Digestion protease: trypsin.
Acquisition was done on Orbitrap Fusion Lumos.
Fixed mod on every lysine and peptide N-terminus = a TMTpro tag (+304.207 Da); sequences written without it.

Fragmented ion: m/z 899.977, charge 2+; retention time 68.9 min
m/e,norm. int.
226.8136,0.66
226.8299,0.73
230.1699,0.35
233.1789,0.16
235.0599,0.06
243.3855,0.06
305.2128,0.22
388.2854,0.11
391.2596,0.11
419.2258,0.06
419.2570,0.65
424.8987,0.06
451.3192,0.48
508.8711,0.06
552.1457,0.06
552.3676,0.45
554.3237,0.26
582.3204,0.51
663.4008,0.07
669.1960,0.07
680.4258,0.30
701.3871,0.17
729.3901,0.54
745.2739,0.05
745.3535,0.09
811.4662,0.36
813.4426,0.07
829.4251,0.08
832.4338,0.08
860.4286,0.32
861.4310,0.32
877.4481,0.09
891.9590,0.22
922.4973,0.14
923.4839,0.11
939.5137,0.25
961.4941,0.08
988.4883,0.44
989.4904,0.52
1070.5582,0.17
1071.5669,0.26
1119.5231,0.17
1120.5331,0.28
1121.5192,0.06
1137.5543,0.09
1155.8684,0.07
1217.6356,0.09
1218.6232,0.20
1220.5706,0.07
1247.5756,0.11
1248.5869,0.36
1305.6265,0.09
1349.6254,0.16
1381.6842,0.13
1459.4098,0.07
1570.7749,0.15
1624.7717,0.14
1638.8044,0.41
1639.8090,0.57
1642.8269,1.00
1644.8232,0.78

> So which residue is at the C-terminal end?
It is lysine (K).

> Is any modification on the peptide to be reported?
Modifications to report: none.

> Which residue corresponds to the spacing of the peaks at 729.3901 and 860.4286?
Gap: 131.0385 | Match: methionine (M) | Residue mass: 131.0405

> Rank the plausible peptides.
* NYFMQMQTK (confident, 99%)

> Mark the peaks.
305.2128 is whole tag | 391.2596 is a1 | 419.2570 is b1 | 451.3192 is y1 | 552.3676 is y2 | 554.3237 is a2 | 582.3204 is b2 | 663.4008 is y3-NH3 | 680.4258 is y3 | 701.3871 is a3 | 729.3901 is b3 | 811.4662 is y4 | 832.4338 is a4 | 860.4286 is b4 | 861.4310 is b4+i | 922.4973 is y5-NH3 | 988.4883 is b5 | 989.4904 is b5+i | 1070.5582 is y6 | 1119.5231 is b6 | 1217.6356 is y7 | 1247.5756 is b7

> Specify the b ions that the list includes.
b1, b2, b3, b4, b5, b6 and b7.

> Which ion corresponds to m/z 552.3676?
The peak at m/z 552.3676 belongs to y2, i.e. the last 2 residues (TK), charge 1+.